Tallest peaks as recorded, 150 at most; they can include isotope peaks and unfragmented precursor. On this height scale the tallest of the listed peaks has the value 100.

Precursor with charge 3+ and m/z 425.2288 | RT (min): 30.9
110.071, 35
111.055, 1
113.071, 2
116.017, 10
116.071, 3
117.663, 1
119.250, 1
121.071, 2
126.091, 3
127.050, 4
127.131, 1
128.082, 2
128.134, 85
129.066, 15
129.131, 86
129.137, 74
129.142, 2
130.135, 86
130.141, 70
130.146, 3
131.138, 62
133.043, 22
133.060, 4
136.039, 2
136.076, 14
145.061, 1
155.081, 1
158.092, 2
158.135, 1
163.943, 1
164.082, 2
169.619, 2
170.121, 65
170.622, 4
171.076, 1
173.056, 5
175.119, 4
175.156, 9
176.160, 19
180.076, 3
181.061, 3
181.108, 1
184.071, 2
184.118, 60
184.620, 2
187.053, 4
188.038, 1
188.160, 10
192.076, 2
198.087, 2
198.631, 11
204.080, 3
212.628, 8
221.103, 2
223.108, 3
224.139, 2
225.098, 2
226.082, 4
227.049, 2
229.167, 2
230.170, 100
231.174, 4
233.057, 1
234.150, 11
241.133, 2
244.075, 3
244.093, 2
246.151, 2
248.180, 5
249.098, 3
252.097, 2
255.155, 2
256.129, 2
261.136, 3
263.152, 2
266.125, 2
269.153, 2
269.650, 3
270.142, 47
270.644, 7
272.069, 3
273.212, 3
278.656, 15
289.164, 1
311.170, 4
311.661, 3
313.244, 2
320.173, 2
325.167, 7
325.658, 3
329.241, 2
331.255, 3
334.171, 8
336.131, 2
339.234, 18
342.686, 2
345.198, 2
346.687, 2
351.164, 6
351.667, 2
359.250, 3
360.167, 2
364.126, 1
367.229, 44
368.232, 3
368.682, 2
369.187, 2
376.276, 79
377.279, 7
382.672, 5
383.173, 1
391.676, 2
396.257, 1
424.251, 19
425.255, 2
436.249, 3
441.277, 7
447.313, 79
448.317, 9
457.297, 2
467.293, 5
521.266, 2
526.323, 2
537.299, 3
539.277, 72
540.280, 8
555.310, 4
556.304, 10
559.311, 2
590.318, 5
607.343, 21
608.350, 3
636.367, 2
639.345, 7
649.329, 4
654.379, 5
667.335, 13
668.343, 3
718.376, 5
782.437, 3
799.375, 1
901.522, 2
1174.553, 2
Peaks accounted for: 376.276 -> y1 +K(+229.16), 447.313 -> y2 +A, 607.343 -> y3 +C(+57.02), 367.229 -> b1 +(+229.16)-H, 184.118 -> b1++, 212.628 -> b2++ +G, 539.277 -> b3 +D, 270.142 -> b3++, 667.335 -> b4 +Q, 334.171 -> b4++, 359.250 -> y1-NH3, 590.318 -> y3-NH3, 718.376 -> y4-NH3, 521.266 -> b3-H2O, 261.136 -> b3-H2O++, 649.329 -> b4-H2O, 325.167 -> b4-H2O++, 325.658 -> b4-NH3++, 339.234 -> a1, 396.257 -> a2, 639.345 -> a4, 145.061 -> int(GD-CO), 173.056 -> int(GD), 244.093 -> int(DQ), 110.071 -> imm. H, 133.043 -> imm. C(cam), 230.170 -> cleaved tag, 127.131 -> reporter ion, 128.134 -> reporter ion, 129.131 -> reporter ion, 129.137 -> reporter ion, 129.142 -> reporter ion, 130.135 -> reporter ion, 130.141 -> reporter ion, 130.146 -> reporter ion, 131.138 -> reporter ion, 184.620 -> b1++ isotope, 231.174 -> cleaved tag isotope, 270.644 -> b3++ isotope, 368.232 -> b1 isotope, 377.279 -> y1 isotope, 448.317 -> y2 isotope, 540.280 -> b3 isotope, 608.350 -> y3 isotope, 668.343 -> b4 isotope
Best hit: (+229.16)-HGDQC(+57.02)AK(+229.16)
Posterior probability: 99%
Modified residues: a TMT 6/10/11-plex tag on the N-terminus, carbamidomethylation on C5 and a TMT 6/10/11-plex tag on K7 | Formula: C47[13C]8H90N14[15N]2O16S | Precursor mass error: -0.4 ppm | Explained intensity: 74% | Bond coverage: 6 of 6 | From protein: Gap junction beta-3 protein (GJB3, O75712) | Species: Homo sapiens | Order not shown by the fragments: none

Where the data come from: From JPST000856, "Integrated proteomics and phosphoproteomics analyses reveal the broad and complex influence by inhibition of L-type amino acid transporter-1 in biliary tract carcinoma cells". In terms of species, the sample is from Homo sapiens. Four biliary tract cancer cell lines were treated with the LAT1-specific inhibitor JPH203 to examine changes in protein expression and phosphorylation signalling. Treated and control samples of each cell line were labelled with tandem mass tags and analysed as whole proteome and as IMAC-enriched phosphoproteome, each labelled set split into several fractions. The sample: strain: KKU-213; material: biliary tract cancer cells; extract: whole proteome. Digestion was done with trypsin. MS instrument: Q Exactive.